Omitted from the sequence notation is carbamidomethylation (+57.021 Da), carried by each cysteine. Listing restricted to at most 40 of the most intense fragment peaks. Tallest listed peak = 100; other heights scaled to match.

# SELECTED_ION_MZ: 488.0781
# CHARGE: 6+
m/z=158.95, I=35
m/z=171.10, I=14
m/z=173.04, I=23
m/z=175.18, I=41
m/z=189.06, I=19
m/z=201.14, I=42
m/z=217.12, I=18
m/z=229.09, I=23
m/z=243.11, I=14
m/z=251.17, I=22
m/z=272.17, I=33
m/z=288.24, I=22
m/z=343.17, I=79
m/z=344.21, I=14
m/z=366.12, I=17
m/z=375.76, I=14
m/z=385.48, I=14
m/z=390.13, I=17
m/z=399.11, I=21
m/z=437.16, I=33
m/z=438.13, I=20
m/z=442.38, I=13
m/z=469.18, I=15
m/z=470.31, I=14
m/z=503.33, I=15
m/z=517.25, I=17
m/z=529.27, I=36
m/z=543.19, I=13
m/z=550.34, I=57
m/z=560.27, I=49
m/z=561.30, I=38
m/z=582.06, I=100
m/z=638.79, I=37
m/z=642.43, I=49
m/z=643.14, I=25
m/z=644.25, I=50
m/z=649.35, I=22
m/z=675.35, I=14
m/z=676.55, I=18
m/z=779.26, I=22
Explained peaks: none
Proposed peptides: no reliable match

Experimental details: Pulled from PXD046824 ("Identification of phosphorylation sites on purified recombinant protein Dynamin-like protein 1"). Material from Homo sapiens was analysed. Sample details: material: purified recombinant Drp1 protein; extract: in-gel trypsin digest. These spectra were measured on Orbitrap Fusion. Expect fragment mass errors of up to 0.5 m/z.